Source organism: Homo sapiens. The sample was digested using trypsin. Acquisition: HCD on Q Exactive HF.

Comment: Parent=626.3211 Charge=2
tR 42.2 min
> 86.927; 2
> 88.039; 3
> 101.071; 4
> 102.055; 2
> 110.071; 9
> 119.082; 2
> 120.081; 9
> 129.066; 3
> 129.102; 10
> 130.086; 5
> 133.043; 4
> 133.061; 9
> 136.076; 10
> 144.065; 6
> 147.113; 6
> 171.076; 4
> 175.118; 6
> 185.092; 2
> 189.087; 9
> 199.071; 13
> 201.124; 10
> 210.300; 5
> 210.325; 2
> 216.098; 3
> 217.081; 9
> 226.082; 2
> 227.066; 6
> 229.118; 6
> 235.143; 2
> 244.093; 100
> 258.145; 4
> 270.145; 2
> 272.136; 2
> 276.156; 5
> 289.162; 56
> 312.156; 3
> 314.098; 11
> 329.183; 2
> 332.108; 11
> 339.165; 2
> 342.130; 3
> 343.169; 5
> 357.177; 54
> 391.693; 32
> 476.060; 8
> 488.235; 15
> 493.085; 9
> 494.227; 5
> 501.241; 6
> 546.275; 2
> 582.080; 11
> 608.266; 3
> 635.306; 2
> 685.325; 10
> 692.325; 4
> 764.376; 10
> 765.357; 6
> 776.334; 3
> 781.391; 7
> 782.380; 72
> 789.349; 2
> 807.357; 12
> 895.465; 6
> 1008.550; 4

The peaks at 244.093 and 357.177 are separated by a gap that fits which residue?
With a residue mass of 113.084, leucine or isoleucine (L/I) matches the gap of 113.084.

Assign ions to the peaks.
y1 +R 175.118, y2 +N 289.162, y4 +PN[Deamidated] 501.241, y6 +PS 685.325, y6++ 343.169, y7 +P 782.380, y7++ 391.693, y8 +L 895.465, y9 +L 1008.550, b2 +DQ 244.093, b3 +L 357.177, y2-NH3 272.136, y7-H2O 764.376, y7-NH3 765.357, b2-H2O 226.082, b2-NH3 227.066, b3-H2O 339.165, a1 88.039, a2 216.098, a3 329.183, int(PS) 185.092, int(PPSPN[Deamidated]) 494.227, int(PPSPN[Deamidated]N) 608.266, imm Q 101.071

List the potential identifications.
DQLLPPSPN[Deamidated]NR
Conf.: very high, 99%